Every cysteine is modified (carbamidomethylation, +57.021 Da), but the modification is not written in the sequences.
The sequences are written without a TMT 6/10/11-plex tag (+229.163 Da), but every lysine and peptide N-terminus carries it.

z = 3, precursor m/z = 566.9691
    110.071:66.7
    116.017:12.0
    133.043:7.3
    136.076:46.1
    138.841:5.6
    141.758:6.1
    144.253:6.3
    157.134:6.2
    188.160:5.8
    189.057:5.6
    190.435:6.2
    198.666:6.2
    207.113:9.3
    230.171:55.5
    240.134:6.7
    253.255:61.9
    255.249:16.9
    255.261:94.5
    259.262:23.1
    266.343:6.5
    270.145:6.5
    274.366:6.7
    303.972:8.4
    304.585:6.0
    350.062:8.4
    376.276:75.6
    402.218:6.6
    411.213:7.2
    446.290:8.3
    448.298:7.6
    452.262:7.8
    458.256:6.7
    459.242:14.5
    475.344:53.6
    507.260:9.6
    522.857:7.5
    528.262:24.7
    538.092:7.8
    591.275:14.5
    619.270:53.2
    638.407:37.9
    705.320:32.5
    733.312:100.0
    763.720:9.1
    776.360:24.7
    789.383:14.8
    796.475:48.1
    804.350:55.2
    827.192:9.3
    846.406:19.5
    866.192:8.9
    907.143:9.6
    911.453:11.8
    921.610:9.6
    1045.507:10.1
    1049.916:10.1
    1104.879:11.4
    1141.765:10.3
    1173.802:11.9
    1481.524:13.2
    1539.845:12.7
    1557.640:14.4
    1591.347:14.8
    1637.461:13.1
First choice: GDGCNAVSAYVK
Certainty: 0.99
Mods: only the fixed ones; Formula: C67[13C]8H121N17[15N]2O23S; Monoisotopic mass: 1697.8813 Da; Explained intensity: 48%; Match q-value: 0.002; Species: Mytilus galloprovincialis; Observed mass: 1697.885 Da; Order taken from the database: G1-D2, S8-A9
What each peak is:
376.28,y1
475.34,y2
638.41,y3
796.48,y5
402.22,b2
459.24,b3
619.27,b4
733.31,b5
804.35,b6
591.28,a4
705.32,a5
776.36,a6
133.04,immonium C(cam)
136.08,immonium Y
230.17,intact tag

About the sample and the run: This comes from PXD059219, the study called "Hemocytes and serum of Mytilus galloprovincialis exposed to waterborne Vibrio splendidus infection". This sample is of Mytilus galloprovincialis origin. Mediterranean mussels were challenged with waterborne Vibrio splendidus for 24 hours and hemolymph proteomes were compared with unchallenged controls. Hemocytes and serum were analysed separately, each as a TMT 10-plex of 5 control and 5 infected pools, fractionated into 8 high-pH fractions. Enzyme used for proteolysis: trypsin. Instrument used: LTQ Orbitrap Elite.